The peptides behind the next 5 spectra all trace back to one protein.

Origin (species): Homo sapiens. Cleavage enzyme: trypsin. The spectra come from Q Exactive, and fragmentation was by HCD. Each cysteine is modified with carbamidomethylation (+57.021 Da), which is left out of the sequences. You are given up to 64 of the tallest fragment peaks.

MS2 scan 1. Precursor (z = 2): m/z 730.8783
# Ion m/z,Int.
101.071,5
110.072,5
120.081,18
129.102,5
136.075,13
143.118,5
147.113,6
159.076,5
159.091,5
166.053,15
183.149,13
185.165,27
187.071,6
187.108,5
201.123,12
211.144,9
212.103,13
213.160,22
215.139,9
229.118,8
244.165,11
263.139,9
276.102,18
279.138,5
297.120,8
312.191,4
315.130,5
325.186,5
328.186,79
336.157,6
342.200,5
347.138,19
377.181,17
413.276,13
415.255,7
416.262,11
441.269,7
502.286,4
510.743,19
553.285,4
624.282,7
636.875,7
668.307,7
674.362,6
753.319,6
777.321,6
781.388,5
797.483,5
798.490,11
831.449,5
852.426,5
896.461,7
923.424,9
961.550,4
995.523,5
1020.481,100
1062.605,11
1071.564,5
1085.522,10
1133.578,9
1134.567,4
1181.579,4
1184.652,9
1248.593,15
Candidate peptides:
  LVDLPGLEGCYPK (99%)
Peak annotations:
129.102	y1-H2O
136.075	immonium Y
147.113	y1
159.076	int. EG-CO
183.149	int. LP-CO
185.165	a2
187.071	int. EG
201.123	int. DL-CO
211.144	int. LP
213.160	b2
229.118	int. DL
244.165	y2
328.186	b3
413.276	a4
441.269	b4
510.743	y9++
624.282	y5
753.319	y6
923.424	y8
1020.481	y9
1248.593	y11

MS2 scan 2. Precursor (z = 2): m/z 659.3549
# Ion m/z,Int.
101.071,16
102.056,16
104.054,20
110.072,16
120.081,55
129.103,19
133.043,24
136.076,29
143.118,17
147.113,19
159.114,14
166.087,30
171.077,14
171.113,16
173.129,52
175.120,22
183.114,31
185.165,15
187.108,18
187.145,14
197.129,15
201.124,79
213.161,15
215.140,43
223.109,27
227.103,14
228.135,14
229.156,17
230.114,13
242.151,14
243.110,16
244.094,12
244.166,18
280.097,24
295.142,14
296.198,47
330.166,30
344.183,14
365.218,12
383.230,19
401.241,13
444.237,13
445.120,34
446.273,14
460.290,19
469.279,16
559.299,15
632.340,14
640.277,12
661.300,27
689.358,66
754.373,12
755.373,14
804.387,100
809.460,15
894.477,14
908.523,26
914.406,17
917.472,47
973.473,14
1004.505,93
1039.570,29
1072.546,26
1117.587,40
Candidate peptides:
  VTLSLDGGDTAIR (99%)
Peak annotations:
173.129	a2
175.120	y1
183.114	b2-H2O
187.145	int. TL-CO
197.129	int. TL-H2O
201.124	b2
215.140	int. TL
296.198	b3-H2O
383.230	b4-H2O
401.241	b4
460.290	y4
559.299	y11++
632.340	y6
689.358	y7
804.387	y8
917.472	y9
1004.505	y10
1117.587	y11

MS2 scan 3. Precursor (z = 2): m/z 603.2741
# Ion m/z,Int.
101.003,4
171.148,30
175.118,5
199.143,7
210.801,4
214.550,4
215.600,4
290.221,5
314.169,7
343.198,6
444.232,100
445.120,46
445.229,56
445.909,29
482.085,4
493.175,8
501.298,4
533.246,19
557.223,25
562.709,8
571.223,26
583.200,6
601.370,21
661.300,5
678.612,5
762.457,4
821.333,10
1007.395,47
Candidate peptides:
  VVDACQPTCR (99%)
Peak annotations:
171.148	a2
175.118	y1
199.143	b2
314.169	b3
533.246	y4
661.300	y5
821.333	y6
1007.395	y8

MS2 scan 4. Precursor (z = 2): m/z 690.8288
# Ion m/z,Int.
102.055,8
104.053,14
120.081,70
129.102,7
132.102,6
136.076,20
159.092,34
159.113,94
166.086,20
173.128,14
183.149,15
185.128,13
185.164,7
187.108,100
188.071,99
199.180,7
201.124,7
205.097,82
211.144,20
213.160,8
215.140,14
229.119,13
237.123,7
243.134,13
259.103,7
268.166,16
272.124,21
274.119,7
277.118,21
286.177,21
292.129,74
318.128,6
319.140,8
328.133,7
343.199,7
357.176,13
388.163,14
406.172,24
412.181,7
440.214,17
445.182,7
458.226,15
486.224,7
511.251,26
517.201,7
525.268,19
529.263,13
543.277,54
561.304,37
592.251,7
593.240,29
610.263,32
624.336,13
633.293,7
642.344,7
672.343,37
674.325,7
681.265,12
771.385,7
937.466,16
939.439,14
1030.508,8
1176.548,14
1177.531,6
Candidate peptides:
  SVVGDALEFGNSW (99%)
Peak annotations:
102.055	immonium E
120.081	immonium F
159.092	immonium W
159.113	a2
185.128	int. AL
187.108	b2
205.097	y1
215.140	int. LE-CO
243.134	int. LE
259.103	int. GNS
268.166	b3-H2O
272.124	int. VGD
274.119	y2-H2O
277.118	int. EF
286.177	b3
292.129	y2
319.140	int. FGN
343.199	b4
357.176	int. GDAL
388.163	y3-H2O
406.172	y3
440.214	b5-H2O
445.182	y4-H2O
458.226	b5
511.251	b6-H2O
529.263	b6
592.251	y5-H2O
593.240	y5-NH3
610.263	y5
624.336	b7-H2O
642.344	b7
771.385	b8
1176.548	b12
1177.531	y11-NH3

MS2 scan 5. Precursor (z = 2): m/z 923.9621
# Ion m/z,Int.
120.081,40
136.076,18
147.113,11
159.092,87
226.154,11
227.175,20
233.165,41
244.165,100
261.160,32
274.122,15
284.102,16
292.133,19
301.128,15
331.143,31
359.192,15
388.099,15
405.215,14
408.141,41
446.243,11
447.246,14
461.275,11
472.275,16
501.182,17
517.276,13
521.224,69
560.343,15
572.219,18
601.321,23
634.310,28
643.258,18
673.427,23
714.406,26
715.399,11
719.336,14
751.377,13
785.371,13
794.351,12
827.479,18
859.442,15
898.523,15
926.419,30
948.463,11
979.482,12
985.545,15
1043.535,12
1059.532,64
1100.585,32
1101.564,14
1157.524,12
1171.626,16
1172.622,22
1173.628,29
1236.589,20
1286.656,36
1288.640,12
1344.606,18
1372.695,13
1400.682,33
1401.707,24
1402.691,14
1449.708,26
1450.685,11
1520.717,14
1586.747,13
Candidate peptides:
  FLWNGEDSALLELDPK (99%)
Peak annotations:
120.081	immonium F
147.113	y1
159.092	immonium W
226.154	y2-H2O
233.165	a2
244.165	y2
261.160	b2
359.192	y3
447.246	b3
472.275	y4
601.321	y5
714.406	y6
785.371	y14-NH3++
827.479	y7
898.523	y8
985.545	y9
1100.585	y10
1286.656	y12
1400.682	y13
1586.747	y14

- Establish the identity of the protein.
  Mucin-5B (MUC5B, Q9HC84).